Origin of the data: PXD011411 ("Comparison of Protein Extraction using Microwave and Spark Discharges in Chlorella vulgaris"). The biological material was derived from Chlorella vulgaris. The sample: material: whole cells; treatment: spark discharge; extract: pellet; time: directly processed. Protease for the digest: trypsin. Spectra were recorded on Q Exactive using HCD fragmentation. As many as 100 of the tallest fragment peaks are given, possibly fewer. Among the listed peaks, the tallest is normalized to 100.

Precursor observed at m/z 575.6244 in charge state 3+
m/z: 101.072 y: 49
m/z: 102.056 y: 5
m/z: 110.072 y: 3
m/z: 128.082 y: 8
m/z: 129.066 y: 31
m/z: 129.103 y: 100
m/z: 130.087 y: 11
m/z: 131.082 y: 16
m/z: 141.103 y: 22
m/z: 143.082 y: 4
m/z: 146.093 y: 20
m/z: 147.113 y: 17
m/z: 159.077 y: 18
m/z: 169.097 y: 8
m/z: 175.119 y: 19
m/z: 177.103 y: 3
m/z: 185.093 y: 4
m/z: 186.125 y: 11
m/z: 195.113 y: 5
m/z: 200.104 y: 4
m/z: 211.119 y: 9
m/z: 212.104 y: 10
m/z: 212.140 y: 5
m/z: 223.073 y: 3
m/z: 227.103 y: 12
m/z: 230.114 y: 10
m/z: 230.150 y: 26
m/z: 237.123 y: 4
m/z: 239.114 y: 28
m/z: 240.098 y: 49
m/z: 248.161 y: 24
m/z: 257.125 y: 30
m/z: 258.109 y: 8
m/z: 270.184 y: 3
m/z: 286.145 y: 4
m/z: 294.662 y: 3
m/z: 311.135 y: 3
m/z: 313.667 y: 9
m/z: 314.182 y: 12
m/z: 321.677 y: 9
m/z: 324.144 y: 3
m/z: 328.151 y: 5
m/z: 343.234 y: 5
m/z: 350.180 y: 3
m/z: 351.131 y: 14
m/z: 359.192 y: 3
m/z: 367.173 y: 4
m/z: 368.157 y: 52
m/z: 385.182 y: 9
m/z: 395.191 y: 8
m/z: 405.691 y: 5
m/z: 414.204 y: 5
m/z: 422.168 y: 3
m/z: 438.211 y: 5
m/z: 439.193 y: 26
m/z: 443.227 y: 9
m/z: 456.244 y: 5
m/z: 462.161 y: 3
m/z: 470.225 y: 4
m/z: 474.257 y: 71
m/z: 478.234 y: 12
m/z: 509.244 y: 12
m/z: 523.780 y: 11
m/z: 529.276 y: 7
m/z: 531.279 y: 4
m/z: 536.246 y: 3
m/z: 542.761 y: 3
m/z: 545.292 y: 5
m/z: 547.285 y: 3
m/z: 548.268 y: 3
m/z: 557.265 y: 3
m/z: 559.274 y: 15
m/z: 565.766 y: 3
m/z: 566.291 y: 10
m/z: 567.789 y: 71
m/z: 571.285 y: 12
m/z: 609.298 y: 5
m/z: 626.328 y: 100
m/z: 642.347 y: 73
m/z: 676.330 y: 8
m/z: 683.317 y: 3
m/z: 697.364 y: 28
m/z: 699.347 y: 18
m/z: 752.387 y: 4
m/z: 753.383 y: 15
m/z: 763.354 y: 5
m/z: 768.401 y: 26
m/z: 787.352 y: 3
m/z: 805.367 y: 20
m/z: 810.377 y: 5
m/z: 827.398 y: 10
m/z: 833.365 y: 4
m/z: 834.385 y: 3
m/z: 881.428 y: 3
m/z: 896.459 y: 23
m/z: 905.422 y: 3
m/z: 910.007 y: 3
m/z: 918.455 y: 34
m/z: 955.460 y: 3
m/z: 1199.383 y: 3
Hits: {"(cam)-KQEQQQQQPAPETK": "fair, 75%", "K(cam)QEQQQQQPAPETK": "speculative, 10%"}
Protein: 26S proteasome complex subunit SEM1 (D9Q98_010638, A0A9D4TEI8) | Species: Chlorella vulgaris | Neutral mass: 1723.851 Da
Peak assignments, taking the likeliest candidate:
| m/z | ion |
|---|---|
| 147.113 | y1 |
| 248.161 | y2 |
| 474.257 | y4 |
| 545.292 | y5 |
| 642.347 | y6 |
| 321.677 | y6++ |
| 186.125 | b1 |
| 314.182 | b2 |
| 443.227 | b3 |
| 571.285 | b4 |
| 286.145 | b4++ |
| 699.347 | b5 |
| 350.180 | b5++ |
| 827.398 | b6 |
| 414.204 | b6++ |
| 955.460 | b7 |
| 478.234 | b7++ |
| 129.103 | y1-H2O |
| 130.087 | y1-NH3 |
| 230.150 | y2-H2O |
| 359.192 | y3-H2O |
| 456.244 | y4-H2O |
| 752.387 | y7-H2O |
| 753.383 | y7-NH3 |
| 881.428 | y8-NH3 |
| 810.377 | b6-NH3 |
| 405.691 | b6-NH3++ |
| 328.151 | internal-PET |
| 385.182 | internal-QQQ |
| 395.191 | internal-PAPE |
| 101.072 | imm(Q) |
| 102.056 | imm(E) |